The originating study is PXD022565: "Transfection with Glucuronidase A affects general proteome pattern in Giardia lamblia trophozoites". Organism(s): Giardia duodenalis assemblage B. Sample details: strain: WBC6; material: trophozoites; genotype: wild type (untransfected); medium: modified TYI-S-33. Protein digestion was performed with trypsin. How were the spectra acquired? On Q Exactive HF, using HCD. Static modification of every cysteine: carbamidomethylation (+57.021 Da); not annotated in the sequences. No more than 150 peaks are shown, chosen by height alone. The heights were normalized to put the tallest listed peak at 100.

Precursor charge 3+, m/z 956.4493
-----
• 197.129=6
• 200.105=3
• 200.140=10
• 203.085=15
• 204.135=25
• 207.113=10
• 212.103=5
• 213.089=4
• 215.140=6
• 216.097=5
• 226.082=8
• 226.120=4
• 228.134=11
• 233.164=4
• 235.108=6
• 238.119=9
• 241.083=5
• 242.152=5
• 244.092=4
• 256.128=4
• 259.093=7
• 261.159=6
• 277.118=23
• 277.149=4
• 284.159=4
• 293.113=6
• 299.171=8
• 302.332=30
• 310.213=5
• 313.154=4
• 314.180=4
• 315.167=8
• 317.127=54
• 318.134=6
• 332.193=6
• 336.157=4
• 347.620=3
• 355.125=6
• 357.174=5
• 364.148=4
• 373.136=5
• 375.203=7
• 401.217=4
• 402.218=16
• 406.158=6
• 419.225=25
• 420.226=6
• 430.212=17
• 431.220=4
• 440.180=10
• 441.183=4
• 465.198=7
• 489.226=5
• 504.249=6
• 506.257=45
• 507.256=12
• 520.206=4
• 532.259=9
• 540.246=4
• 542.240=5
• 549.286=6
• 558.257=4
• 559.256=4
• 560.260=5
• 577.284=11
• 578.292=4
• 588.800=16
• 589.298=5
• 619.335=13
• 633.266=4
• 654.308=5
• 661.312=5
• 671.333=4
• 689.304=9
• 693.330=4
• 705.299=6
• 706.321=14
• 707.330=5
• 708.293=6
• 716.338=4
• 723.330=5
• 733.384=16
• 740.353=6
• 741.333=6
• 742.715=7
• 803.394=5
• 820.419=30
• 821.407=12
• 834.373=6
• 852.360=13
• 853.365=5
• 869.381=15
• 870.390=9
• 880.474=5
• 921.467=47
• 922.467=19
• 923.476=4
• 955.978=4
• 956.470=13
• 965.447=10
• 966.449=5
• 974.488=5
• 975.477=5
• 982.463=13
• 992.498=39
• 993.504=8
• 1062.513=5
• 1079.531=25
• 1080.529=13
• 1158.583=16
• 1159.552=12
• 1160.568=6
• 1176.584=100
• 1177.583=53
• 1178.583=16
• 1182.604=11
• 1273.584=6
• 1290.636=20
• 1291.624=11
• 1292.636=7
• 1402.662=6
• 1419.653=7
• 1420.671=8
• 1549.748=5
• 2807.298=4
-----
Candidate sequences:
#1 MANLFEYVTSFEENP[+15.9949]SATSNLSSQGK [80%]
#2 M[+15.9949]ANLFEYVTSFEENPSATSNLSSQGK [10%]
Same sequence; the site is what is uncertain.
Protein match: Rab GDP dissociation inhibitor (QR46_0740, A0A132NYQ0)
Location: 143-168
Protein's organism: Giardia duodenalis
Observed mass: 2866.326 Da
Annotated peaks, assuming the first: 204.135 y2, 332.193 y3, 419.225 y4, 506.257 y5, 619.335 y6, 733.384 y7, 820.419 y8, 921.467 y9, 992.498 y10, 1079.531 y11, 203.085 b2, 317.127 b3, 430.212 b4, 577.284 b5, 706.321 b6, 869.381 b7, 314.180 y3-H2O, 315.167 y3-NH3, 401.217 y4-H2O, 489.226 y5-NH3, 803.394 y8-NH3, 974.488 y10-H2O, 975.477 y10-NH3, 1062.513 y11-NH3, 560.260 b5-NH3, 689.304 b6-NH3, 852.360 b7-NH3, 402.218 a4, 549.286 a5, 200.140 internal NL-CO, 207.113 internal SF-CO, 216.097 internal SQ, 226.082 internal EN-H2O, 228.134 internal NL, 233.164 internal LF-CO, 235.108 internal SF, 241.083 internal EE-H2O, 244.092 internal EN, 259.093 internal EE, 261.159 internal LF, 277.118 internal FE, 293.113 internal EY, 299.171 internal ANL, 336.157 internal TSF, 355.125 internal EEN-H2O, 364.148 internal SFE, 373.136 internal EEN, 375.203 internal NLF, 406.158 internal FEE, 440.180 internal FEY, 465.198 internal TSFE, 504.249 internal NLFE, 520.206 internal FEEN, 420.226 y4 iso1, 431.220 b4 iso1, 441.183 internal FEY iso1, 507.256 y5 iso1, 578.292 b5 iso1, 707.330 b6 iso1, 853.365 b7-NH3 iso1, 870.390 b7 iso1, 922.467 y9 iso1, 923.476 y9 iso2, 993.504 y10 iso1, 1080.529 y11 iso1